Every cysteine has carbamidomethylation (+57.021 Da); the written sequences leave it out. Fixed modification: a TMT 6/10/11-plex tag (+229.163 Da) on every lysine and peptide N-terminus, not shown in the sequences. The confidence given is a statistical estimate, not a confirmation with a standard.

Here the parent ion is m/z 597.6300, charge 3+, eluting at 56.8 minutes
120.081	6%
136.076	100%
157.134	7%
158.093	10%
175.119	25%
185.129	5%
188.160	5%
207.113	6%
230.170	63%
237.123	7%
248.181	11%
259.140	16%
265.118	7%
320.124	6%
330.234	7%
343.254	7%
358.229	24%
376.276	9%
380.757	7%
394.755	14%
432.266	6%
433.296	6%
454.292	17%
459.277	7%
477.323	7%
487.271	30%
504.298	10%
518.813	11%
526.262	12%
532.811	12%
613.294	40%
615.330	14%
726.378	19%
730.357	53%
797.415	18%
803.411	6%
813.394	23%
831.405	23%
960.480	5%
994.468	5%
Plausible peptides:
1) QEQDTYALSSYTR, 0.99
Error: -0.2 ppm
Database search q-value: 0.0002
Protein match: Acetyl-CoA acetyltransferase, mitochondrial (Acat1, Q8QZT1)
Location: 206-218
Observed mass: 1789.868 Da
Order not shown by the fragments: S10-T12
Fragment matches: 175.12: y1, 526.26: y4, 613.29: y5, 726.38: y6, 797.42: y7, 960.48: y8, 358.23: b1, 487.27: b2, 615.33: b3, 730.36: b4, 831.41: b5, 994.47: b6, 158.09: y1-NH3, 259.14: y2-NH3, 813.39: b5-H2O, 330.23: a1, 459.28: a2, 803.41: a5, 157.13: internal-AL-CO, 185.13: internal-AL, 237.12: internal-TY-CO, 265.12: internal-TY, 136.08: Y immonium, 230.17: intact tag

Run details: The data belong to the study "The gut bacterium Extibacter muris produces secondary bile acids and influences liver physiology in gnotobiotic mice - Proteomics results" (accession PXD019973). The sample comes from Mus musculus. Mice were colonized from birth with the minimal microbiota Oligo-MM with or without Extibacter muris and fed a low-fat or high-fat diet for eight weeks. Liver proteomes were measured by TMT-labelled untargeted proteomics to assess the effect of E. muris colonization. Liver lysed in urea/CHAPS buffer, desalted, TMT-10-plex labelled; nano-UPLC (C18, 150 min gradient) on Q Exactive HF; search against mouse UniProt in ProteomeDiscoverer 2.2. Sample details: material: liver. The proteins underwent trypsin digestion. Instrument = Q Exactive HF.